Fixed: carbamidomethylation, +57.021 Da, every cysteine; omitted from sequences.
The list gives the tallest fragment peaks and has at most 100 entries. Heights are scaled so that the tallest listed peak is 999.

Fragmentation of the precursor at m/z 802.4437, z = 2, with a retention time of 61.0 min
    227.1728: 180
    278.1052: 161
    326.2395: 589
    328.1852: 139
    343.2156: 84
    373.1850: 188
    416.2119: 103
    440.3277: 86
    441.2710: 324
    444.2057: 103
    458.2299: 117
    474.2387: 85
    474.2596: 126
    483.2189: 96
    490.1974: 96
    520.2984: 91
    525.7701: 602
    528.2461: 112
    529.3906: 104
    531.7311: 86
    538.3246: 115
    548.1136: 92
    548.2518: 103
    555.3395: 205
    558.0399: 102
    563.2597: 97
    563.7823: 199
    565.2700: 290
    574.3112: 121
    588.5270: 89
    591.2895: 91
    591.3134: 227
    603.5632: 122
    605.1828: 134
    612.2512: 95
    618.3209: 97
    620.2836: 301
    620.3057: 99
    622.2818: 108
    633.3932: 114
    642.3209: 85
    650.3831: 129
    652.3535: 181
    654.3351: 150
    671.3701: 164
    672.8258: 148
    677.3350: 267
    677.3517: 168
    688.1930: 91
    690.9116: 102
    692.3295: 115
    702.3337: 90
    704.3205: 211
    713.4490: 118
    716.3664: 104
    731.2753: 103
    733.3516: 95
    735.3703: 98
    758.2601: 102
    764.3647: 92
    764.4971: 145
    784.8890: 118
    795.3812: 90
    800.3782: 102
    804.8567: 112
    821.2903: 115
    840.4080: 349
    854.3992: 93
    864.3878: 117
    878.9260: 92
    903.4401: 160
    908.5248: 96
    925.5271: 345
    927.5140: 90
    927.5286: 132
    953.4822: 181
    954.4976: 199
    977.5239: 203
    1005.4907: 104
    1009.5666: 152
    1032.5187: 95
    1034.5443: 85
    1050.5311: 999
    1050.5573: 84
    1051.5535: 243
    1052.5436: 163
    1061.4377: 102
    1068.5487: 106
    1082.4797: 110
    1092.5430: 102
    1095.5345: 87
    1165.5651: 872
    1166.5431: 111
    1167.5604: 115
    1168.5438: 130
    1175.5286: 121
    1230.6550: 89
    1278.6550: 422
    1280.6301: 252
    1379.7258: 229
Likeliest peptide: LLVIDPLYSENISK (99%)
Calculated monoisotopic mass: 1602.8869 Da; Intensity explained: 28%; Backbone bonds with an ion: 7 of 13; Measured neutral mass: 1602.873 Da
Peak labels:
- y10, 1165.5651
- y9++, 525.7701
- b3, 326.2395
- y11, 1278.6550
- y7, 840.4080
- int(LVID), 441.2710
- int(PLYSEN), 704.3205
- y8, 953.4822
- b2, 227.1728
- y6, 677.3517
- b7, 764.4971
- int(VID), 328.1852
- b6-H2O, 633.3932
- int(SENI), 444.2057
- y9-H2O, 1032.5187
- y9, 1050.5573

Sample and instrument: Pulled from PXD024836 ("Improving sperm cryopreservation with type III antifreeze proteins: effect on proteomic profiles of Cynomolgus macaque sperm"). Digestion was done with trypsin. Which instrument? timsTOF Pro.